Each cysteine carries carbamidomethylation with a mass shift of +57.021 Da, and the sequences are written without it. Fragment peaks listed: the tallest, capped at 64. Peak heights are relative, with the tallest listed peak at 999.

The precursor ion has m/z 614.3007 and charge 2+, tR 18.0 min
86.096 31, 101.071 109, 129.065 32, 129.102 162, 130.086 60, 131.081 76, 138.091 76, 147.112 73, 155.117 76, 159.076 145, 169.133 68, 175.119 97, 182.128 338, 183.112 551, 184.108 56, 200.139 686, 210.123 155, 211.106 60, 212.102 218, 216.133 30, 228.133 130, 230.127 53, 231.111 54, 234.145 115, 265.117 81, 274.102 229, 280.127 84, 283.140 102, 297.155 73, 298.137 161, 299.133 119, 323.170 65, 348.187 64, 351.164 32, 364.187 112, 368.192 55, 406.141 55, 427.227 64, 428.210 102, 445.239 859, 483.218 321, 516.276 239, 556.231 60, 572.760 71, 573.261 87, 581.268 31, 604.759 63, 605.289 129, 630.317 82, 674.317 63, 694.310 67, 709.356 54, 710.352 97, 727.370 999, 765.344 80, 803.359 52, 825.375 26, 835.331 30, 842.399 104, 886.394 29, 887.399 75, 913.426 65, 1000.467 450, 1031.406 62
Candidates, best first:
1. QVSADPNAPNSK	firm, 99%
Modified residues: none | Precursor error: -1.9 ppm | Backbone bonds with an ion: 10 of 11 | Measured neutral mass: 1226.587 Da
Peak identities:
86.096 31 <unknown>, 101.071 109 <a1>, 129.065 32 <unknown>, 129.102 162 <y1-H2O>, 130.086 60 <y1-NH3>, 131.081 76 <int SA-CO>, 138.091 76 <unknown>, 147.112 73 <y1>, 155.117 76 <unknown>, 159.076 145 <int SA>, 169.133 68 <unknown>, 175.119 97 <unknown>, 182.128 338 <unknown>, 183.112 551 <unknown>, 184.108 56 <int PN-CO>, 200.139 686 <a2>, 210.123 155 <b2-H2O>, 211.106 60 <b2-NH3>, 212.102 218 <int PN>, 216.133 30 <y2-H2O>, 228.133 130 <b2>, 230.127 53 <unknown>, 231.111 54 <unknown>, 234.145 115 <y2>, 265.117 81 <unknown>, 274.102 229 <int SAD>, 280.127 84 <unknown>, 283.140 102 <int PNA>, 297.155 73 <b3-H2O>, 298.137 161 <b3-NH3>, 299.133 119 <int PNS>, 323.170 65 <unknown>, 348.187 64 <y3>, 351.164 32 <unknown>, 364.187 112 <y7++>, 368.192 55 <b4-H2O>, 406.141 55 <unknown>, 427.227 64 <y4-H2O>, 428.210 102 <y4-NH3>, 445.239 859 <y4>, 483.218 321 <b5-H2O>, 516.276 239 <y5>, 556.231 60 <unknown>, 572.760 71 <unknown>, 573.261 87 <unknown>, 581.268 31 <int PNAPNS>, 604.759 63 <unknown>, 605.289 129 <prec-H2O++>, 630.317 82 <y6>, 674.317 63 <unknown>, 694.310 67 <b7-H2O>, 709.356 54 <y7-H2O>, 710.352 97 <unknown>, 727.370 999 <y7>, 765.344 80 <b8-H2O>, 803.359 52 <unknown>, 825.375 26 <y8-NH3>, 835.331 30 <unknown>, 842.399 104 <y8>, 886.394 29 <unknown>, 887.399 75 <unknown>, 913.426 65 <y9>, 1000.467 450 <y10>, 1031.406 62 <unknown>

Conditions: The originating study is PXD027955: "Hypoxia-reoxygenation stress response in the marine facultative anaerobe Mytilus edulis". The analysed material came from Mytilus edulis. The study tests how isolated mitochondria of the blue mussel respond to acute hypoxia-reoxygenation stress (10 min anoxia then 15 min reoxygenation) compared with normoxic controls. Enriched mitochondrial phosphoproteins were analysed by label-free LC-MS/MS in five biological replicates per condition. Experimental condition: material: digestive gland mitochondria; extract: phosphoprotein enrichment; treatment: normoxic control. Protease used: trypsin. Instrument of acquisition: Q Exactive.